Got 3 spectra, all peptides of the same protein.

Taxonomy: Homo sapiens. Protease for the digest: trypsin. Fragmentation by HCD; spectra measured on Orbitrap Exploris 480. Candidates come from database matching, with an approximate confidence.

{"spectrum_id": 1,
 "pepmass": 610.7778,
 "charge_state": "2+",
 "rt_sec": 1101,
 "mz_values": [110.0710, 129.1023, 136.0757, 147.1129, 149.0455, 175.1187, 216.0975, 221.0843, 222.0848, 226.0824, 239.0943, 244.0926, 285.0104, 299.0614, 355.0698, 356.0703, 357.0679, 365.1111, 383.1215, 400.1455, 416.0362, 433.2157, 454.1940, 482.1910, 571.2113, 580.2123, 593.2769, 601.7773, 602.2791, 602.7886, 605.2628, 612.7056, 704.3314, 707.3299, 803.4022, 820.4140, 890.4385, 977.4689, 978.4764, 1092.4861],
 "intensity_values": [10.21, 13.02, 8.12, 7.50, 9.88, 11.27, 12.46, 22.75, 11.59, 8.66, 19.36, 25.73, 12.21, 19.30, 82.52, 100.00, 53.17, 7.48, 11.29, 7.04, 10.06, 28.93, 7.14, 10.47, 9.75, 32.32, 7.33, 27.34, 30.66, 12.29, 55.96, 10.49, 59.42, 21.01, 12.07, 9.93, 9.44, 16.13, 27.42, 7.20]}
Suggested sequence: QDSSVVGDSGNR (prob. 0.99)
Assignments:
175.1187,y1
433.2157,y4
605.2628,y6
704.3314,y7
803.4022,y8
890.4385,y9
977.4689,y10
1092.4861,y11
244.0926,b2
226.0824,b2-H2O
400.1455,b4-H2O
216.0975,a2
601.7773,precursor-H2O(2+)
602.2791,precursor-H2O(2+)+i

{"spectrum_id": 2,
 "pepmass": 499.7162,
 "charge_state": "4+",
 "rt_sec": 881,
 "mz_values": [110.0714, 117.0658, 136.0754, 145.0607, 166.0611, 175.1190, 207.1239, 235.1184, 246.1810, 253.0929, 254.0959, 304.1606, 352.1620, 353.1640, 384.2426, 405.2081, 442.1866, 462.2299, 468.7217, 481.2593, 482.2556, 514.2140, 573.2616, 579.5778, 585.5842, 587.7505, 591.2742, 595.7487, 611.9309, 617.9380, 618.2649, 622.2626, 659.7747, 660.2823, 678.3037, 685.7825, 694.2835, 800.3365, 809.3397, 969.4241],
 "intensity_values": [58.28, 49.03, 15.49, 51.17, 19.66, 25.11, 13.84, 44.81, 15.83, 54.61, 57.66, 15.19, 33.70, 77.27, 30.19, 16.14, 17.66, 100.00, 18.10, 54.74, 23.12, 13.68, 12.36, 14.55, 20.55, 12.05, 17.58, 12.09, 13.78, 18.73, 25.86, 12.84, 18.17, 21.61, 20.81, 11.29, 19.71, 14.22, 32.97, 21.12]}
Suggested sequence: GSPHSSSSYHYQSEGTER (prob. 0.99)
Assignments:
175.1190,y1
304.1606,y2
405.2081,y3
462.2299,y4
591.2742,y5
678.3037,y6
969.4241,y8
809.3397,y14(2+)
585.5842,y15(3+)
617.9380,y16(3+)
145.0607,b2
514.2140,b10(2+)
595.7487,b11(2+)
659.7747,b12(2+)
573.2616,y5-H2O
800.3365,y14-H2O(2+)
622.2626,b7-H2O
694.2835,b13-H2O(2+)
117.0658,a2
207.1239,int PH-CO
235.1184,int PH
110.0714,imm(H)
136.0754,imm(Y)
660.2823,b12(2+)+i

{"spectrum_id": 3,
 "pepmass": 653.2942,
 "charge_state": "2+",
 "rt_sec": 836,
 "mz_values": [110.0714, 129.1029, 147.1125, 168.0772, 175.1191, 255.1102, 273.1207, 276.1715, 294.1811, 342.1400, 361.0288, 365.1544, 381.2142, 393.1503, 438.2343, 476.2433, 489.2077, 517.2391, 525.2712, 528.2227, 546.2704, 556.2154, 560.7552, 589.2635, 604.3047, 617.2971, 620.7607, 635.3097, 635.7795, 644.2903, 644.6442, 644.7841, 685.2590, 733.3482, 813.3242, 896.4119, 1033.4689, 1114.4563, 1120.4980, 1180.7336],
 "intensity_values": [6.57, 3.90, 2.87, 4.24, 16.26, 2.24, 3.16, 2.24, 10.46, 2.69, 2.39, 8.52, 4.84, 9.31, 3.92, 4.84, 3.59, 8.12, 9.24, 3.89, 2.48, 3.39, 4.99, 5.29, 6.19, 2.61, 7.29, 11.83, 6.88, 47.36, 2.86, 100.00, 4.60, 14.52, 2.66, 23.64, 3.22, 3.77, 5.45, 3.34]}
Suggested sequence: QGSHYEQSVDR (prob. 0.99)
Assignments:
175.1191,y1
476.2433,y4
604.3047,y5
733.3482,y6
896.4119,y7
1033.4689,y8
517.2391,y8(2+)
1120.4980,y9
560.7552,y9(2+)
589.2635,y10(2+)
273.1207,b3
168.0772,b2-H2O
255.1102,b3-H2O
393.1503,b4-NH3
556.2154,b5-NH3
685.2590,b6-NH3
813.3242,b7-NH3
644.2903,precursor-H2O(2+)
644.7841,precursor-NH3(2+)
110.0714,imm(H)

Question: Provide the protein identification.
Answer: Filaggrin (FLG, P20930).